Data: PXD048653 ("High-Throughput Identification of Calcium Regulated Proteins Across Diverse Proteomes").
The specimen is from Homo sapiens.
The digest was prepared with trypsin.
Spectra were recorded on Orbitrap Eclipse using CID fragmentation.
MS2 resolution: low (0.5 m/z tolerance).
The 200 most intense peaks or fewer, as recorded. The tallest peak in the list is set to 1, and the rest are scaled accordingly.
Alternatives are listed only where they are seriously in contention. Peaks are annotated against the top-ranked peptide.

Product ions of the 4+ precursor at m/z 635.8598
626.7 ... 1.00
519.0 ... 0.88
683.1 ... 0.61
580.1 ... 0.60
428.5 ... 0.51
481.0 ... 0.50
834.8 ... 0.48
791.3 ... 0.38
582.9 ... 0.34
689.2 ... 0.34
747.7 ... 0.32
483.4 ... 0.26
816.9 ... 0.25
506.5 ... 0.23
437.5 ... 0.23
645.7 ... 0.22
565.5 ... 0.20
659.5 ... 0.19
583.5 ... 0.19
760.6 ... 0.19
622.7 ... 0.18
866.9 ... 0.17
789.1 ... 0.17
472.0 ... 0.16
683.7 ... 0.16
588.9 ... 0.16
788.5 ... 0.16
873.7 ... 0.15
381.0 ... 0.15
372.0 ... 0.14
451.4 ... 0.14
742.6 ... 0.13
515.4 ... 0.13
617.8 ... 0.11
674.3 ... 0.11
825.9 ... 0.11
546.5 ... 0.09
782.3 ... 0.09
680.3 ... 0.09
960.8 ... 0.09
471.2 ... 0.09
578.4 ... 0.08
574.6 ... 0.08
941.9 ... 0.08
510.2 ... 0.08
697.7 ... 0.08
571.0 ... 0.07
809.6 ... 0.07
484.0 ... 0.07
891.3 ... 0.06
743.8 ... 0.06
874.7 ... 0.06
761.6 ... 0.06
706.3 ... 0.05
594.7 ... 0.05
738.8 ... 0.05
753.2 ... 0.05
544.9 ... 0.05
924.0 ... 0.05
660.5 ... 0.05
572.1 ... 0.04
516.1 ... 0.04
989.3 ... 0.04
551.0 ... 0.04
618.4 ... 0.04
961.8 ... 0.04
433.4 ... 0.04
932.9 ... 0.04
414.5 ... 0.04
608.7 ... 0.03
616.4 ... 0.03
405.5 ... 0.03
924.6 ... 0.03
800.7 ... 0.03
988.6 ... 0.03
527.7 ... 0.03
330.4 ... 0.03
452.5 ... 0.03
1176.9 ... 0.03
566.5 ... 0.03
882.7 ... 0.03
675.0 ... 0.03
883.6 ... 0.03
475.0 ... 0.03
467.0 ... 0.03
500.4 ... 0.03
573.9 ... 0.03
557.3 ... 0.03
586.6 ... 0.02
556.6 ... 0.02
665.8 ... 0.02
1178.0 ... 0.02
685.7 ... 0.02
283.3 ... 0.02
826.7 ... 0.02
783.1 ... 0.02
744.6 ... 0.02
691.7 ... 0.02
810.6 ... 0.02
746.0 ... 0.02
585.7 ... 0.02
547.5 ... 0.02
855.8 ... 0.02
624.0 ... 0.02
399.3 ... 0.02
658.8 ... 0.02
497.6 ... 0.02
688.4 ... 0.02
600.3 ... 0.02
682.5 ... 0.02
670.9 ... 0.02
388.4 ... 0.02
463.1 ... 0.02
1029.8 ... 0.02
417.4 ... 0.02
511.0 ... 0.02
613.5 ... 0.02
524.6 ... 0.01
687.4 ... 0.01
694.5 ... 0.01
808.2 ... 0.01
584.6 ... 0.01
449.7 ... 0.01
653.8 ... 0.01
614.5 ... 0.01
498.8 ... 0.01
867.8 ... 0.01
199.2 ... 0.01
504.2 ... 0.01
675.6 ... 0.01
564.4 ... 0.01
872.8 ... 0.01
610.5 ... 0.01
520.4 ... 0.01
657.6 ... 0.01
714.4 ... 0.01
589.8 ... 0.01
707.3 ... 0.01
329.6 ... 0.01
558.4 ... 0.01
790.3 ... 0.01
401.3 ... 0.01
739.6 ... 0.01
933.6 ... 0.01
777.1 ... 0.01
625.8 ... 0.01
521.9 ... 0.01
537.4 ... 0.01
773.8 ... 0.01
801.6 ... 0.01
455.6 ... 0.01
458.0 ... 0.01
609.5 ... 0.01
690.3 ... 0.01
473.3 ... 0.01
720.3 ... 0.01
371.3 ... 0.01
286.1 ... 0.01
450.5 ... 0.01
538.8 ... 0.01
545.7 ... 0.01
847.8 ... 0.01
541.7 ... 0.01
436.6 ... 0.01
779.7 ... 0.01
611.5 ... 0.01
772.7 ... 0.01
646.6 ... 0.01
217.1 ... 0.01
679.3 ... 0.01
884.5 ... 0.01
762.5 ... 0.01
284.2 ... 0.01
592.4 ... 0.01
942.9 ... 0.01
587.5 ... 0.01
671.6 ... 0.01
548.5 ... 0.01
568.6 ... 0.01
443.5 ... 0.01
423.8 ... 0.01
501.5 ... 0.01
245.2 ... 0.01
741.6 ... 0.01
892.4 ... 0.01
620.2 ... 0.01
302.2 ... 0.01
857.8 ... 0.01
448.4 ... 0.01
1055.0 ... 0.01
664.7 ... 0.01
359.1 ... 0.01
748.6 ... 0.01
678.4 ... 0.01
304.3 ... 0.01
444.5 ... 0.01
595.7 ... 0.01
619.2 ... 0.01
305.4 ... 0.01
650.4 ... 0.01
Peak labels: 437.5 [b5(2+)]; 451.4 [y1]; 452.5 [y1 M+1]; 481.0 [b6(2+)]; 483.4 [y5(2+)]; 519.0 [y6(2+)]; 546.5 [b2]; 547.5 [b2 M+1]; 565.5 [y2]; 566.5 [y2 M+1]; 580.1 [b8-H2O(2+)]; 582.9 [y7(2+)]; 588.9 [b8(2+)]; 626.7 [y8(2+)]; 645.7 [b9(2+)]; 659.5 [b3]; 660.5 [b3 M+1]; 680.3 [b10-H2O(2+)]; 683.1 [y9(2+)]; 689.2 [b10(2+)]; 742.6 [b4-H2O]; 743.8 [b4-H2O M+1]; 747.7 [y10(2+)]; 760.6 [b4]; 761.6 [b4 M+1]; 788.5 [b12(2+)]; 791.3 [y11(2+)]; 809.6 [y4]; 810.6 [y4 M+1]; 834.8 [y12(2+)]; 866.9 [b13(2+)]; 873.7 [b5]; 874.7 [b5 M+1]; 891.3 [y13(2+)]; 960.8 [b6]; 961.8 [b6 M+1]; 988.6 [b15(2+)]; 1176.9 [b8]; 1178.0 [b8 M+1]
Plausible peptides:
1. [+304.2071]-QLLTLSSELSQARDENK[+304.2071] - 0.99
Elemental formula: C96[13C]14H188N26[15N]4O37
Monoisotopic mass: 2539.4103 Da
Bond coverage: 14 of 16
Protein: Ezrin (EZR, P15311)
Location: 530-546